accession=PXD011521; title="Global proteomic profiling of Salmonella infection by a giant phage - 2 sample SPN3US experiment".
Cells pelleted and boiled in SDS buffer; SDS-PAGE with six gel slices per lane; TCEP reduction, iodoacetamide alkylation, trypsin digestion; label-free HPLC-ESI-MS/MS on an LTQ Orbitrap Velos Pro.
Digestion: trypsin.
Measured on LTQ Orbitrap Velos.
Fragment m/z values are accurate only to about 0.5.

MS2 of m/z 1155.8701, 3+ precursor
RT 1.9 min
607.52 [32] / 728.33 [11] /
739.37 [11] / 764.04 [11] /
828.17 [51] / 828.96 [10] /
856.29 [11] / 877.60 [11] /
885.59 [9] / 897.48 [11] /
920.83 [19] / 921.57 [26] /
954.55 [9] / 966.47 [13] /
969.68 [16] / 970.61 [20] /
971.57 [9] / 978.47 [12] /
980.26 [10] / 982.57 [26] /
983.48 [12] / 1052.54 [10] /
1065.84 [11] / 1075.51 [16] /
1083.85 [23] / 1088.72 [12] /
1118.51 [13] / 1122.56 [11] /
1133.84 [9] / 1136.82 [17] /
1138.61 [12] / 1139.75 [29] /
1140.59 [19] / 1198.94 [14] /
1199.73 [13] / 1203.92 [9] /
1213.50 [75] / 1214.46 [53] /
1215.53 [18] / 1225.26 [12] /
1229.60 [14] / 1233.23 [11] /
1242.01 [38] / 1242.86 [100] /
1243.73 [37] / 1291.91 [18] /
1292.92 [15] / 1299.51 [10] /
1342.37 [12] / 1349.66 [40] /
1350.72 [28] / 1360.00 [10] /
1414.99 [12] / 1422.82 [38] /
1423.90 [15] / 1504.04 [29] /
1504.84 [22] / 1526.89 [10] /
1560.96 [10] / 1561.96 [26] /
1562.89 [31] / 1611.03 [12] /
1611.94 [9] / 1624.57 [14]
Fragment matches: 969.68: y8, 1213.50: y10, 607.52: y10++, 828.17: y15++, 877.60: y16++, 1242.86: y23++, 1349.66: y25++, 982.57: b8, 1299.51: b11, 1052.54: b9-NH3, 954.55: a8, 764.04: y13++ or b13++, 970.61: y18++ or b18++, 1422.82: y12-NH3 or y26++, 1526.89: y13 or b13, 983.48: b8 iso1, 1214.46: y10 iso1
Leading candidate: DQVDYM[Oxidation]DVSTQ[Deamidated]QVVSVGASLIPFLEHDDANR
Match probability: 40%
Competing matches: DQ[Deamidated]VDYM[Oxidation]DVSTQQVVSVGASLIPFLEHDDANR [35%]; DQVDYM[Oxidation]DVSTQQVVSVGASLIPFLEHDDANR isolated at M+1 [10%]
Neutral mass: 3464.588 Da